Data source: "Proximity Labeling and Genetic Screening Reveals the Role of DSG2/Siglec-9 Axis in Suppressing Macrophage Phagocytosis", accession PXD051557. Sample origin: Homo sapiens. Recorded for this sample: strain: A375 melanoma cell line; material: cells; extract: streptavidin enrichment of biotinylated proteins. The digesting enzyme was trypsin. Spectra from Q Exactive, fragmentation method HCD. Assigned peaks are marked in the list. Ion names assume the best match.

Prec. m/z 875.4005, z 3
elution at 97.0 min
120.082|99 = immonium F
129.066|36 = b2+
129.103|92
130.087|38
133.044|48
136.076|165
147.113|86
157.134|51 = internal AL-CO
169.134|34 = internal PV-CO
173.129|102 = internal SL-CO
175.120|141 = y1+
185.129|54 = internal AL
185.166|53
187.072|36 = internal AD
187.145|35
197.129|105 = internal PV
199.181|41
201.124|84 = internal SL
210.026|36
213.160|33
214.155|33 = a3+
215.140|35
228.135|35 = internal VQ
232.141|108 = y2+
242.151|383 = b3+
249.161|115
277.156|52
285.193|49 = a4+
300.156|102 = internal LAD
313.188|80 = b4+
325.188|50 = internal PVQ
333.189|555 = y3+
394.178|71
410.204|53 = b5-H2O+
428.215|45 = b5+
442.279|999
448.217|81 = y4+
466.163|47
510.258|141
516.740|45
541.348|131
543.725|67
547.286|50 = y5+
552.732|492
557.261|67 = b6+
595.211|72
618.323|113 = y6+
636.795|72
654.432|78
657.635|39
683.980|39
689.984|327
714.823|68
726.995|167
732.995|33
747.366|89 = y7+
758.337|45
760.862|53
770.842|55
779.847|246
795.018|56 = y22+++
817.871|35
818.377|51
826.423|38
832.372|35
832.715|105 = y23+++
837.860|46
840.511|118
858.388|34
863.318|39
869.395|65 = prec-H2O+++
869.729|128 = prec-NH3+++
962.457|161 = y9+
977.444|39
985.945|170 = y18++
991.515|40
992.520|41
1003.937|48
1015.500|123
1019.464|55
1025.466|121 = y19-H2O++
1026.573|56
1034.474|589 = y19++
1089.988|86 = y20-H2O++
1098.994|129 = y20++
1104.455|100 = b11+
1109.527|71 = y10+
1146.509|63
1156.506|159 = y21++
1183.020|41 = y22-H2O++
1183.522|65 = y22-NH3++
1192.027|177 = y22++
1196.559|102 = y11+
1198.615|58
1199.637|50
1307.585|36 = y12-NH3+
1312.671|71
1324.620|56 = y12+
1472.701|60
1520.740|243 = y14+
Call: GALADEPPSLDPVQSFSQEAVDTGR plus a calcium ion in place of two protons (+37.947 Da), site not determined, probable, 90%
Species: Homo sapiens